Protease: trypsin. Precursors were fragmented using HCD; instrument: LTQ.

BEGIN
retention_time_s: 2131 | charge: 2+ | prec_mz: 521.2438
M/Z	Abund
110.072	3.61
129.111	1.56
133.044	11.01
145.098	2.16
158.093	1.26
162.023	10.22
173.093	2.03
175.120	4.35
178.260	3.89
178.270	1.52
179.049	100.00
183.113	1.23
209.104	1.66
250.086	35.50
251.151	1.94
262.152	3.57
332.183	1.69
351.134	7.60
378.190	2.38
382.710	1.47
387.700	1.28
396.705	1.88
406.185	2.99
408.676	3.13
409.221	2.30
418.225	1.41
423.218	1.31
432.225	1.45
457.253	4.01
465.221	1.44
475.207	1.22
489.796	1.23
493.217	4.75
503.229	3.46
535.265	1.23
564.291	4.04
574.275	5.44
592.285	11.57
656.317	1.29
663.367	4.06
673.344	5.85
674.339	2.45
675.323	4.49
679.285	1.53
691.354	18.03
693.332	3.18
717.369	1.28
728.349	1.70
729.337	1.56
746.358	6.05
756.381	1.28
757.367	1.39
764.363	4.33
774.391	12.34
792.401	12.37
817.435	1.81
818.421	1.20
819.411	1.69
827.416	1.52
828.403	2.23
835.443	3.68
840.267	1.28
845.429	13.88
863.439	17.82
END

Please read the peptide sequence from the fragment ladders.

The precursor sits at m/z 521.2438 with charge 2+, so the neutral mass is 1040.473 Da.

y series (read from the C-terminus; start 19.018, water plus a proton):
y1 179.049: +160.031 = C(+57.02)
y2 250.086: +71.037 = A
y3 351.134: +101.048 = T
Spacing between the final y ion and MH+: 690.35 = a stretch of undetermined residues

b series, reading in from the N-terminus, initial value a proton (1.007):
b? 406.185: +405.178 = a stretch of undetermined residues
b? 493.217: +87.032 = S
b? 592.285: +99.068 = V
b? 691.354: +99.069 = V
b? 792.401: +101.047 = T
b? 863.439: +71.038 = A
Remainder from the last b ion to MH+ minus water: 160.03 = C(+57.02)

Result: <405.178>SVVTAC[+57.0215], incomplete where a mass is shown.

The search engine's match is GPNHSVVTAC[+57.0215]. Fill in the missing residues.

GPNH weighs 405.176, for the gap of 405.178.
Its calculated mass is 1040.471 Da, and the precursor gives 1040.473.

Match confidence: confident
Ion assignments:
110.072  imm(H)
133.044  imm(C(cam))
145.098  internal-TA-CO
173.093  internal-TA
179.049  y1+
250.086  y2+
351.134  y3+
378.190  a4+
387.700  b8-H2O++
396.705  b8++
406.185  b4+
423.218  b9-H2O++
432.225  b9++
465.221  a5+
475.207  b5-H2O+
493.217  b5+
535.265  internal-PNHSV
564.291  a6+
574.275  b6-H2O+
592.285  b6+
673.344  b7-H2O+
691.354  b7+
774.391  b8-H2O+
792.401  b8+
835.443  a9+
845.429  b9-H2O+
863.439  b9+